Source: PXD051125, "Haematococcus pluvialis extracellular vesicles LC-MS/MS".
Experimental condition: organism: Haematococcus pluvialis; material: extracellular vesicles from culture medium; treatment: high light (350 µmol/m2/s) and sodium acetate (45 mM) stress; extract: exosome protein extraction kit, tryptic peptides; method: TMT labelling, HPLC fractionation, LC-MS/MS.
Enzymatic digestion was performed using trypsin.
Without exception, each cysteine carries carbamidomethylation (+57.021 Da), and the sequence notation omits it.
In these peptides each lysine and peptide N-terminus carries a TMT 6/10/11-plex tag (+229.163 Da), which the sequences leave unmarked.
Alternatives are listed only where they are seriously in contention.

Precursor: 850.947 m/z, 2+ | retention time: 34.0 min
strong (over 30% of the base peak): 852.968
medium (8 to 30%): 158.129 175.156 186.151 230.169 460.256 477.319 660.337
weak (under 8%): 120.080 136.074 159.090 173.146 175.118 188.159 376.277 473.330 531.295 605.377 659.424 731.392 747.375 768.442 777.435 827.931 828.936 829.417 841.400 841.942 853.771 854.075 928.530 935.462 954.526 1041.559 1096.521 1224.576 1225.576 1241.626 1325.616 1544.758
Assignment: TEAESWYQTK, confident
Mods: only the fixed ones; Molecular formula: C71[13C]8H119N15[15N]2O24; Monoisotopic mass: 1699.8823 Da; Intensity explained: 40%; Backbone bonds with an ion: 8 of 9; From protein: Keratin, type II cytoskeletal 5 (KRT5, P13647)
Peak labels: 136.074 is imm(Y); 159.090 is imm(W); 230.169 is intact tag; 376.277 is y1; 460.256 is b2; 477.319 is y2; 531.295 is b3; 605.377 is y3; 660.337 is b4; 747.375 is b5; 768.442 is y4; 841.942 is precursor-H2O(2+); 954.526 is y5; 1041.559 is y6; 1096.521 is b7; 1224.576 is b8; 1225.576 is b8 13C; 1241.626 is y8; 1325.616 is b9